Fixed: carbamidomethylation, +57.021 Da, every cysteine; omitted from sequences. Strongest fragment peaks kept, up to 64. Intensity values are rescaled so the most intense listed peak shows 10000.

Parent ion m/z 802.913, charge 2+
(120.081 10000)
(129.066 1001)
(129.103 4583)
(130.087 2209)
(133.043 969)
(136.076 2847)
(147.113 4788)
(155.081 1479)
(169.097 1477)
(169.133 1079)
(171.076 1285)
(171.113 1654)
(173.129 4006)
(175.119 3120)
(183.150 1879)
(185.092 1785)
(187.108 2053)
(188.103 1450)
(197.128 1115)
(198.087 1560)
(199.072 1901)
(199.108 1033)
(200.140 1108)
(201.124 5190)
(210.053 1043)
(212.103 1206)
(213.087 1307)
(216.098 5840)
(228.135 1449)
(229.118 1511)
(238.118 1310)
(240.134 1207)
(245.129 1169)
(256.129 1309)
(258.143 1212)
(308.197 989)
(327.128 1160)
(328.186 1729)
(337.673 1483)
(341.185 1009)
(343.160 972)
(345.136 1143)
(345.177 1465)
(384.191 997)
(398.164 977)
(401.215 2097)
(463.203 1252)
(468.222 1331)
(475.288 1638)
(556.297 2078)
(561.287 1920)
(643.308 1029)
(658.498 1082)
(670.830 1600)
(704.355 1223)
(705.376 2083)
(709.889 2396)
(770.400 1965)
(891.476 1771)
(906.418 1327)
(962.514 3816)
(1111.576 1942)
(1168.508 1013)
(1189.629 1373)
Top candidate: NTEANIASVTETNIK 0.99
Chemical formula: C66H113N19O27
Monoisotopic mass: 1603.8053 Da
Share of listed intensity explained: 31%
Bond coverage: 7 of 14
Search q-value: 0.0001
From protein: TPR_MLP1_2 domain-containing protein (npp-21, Q5WRT9)
Organism: Caenorhabditis elegans
Precursor neutral mass: 1603.811 Da
Residues the ladder does not order: N1-T2, A4-I6, S8-V9, T10-E11, T12-I14
Ions assigned: b2 = 216.098; y1 = 147.113; y1-H2O = 129.103; y9 = 962.514; y1-NH3 = 130.087; y6 = 705.376; b2-NH3 = 199.072; y8 = 891.476; y4 = 475.288; b2-H2O = 198.087; a2 = 188.103; int ASV = 258.143; int ASV-H2O = 240.134; b3-H2O = 327.128; b3 = 345.136; b6 = 643.308; b4-H2O = 398.164

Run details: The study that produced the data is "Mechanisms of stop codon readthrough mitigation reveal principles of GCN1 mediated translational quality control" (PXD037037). The study's record names Caenorhabditis elegans and Homo sapiens. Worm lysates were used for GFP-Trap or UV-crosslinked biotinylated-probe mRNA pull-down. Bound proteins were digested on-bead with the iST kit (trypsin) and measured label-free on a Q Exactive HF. The digestion used trypsin. Acquisition: HCD on Q Exactive HF.